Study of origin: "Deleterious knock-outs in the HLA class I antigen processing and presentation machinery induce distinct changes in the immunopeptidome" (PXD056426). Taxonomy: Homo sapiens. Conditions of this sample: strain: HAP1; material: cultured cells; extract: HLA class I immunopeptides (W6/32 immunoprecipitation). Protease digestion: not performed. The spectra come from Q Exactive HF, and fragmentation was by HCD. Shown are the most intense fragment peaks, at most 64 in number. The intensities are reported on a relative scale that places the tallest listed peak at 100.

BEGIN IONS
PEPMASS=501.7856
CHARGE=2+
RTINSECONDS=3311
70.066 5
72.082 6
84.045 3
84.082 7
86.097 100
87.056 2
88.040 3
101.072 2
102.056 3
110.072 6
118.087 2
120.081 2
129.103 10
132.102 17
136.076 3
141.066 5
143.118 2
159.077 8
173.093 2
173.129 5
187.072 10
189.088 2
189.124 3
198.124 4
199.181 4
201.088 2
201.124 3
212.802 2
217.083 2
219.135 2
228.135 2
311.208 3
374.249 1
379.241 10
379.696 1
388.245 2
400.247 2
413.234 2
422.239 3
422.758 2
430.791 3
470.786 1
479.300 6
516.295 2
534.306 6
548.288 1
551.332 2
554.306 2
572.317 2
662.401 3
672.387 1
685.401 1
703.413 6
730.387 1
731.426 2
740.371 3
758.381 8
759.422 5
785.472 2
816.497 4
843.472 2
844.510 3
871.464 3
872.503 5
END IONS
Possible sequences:
1) GEISRQSIL (prob. 0.95)
Modified residues: none
Chemical formula: C42H75N13O15
Calculated mass: 1001.5506 Da
Explained intensity: 55%
Backbone bonds with an ion: 4 of 8
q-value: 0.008
Protein: RNA cytidine acetyltransferase (NAT10, Q9H0A0)
Interpreted peaks:
L/I immonium 86.097
y_1 132.102
b_2 187.072
a_2 159.077
b_7 758.381
y_6 703.413
int IS-CO 173.129
y_7 816.497
E immonium 102.056
b_7-H2O 740.371
b_8 871.464
int IS 201.124
E-H2O immonium 84.045
a_8 843.472
Q immonium 101.072
a_7 730.387
b_7²⁺ 379.696
y_6-H2O 685.401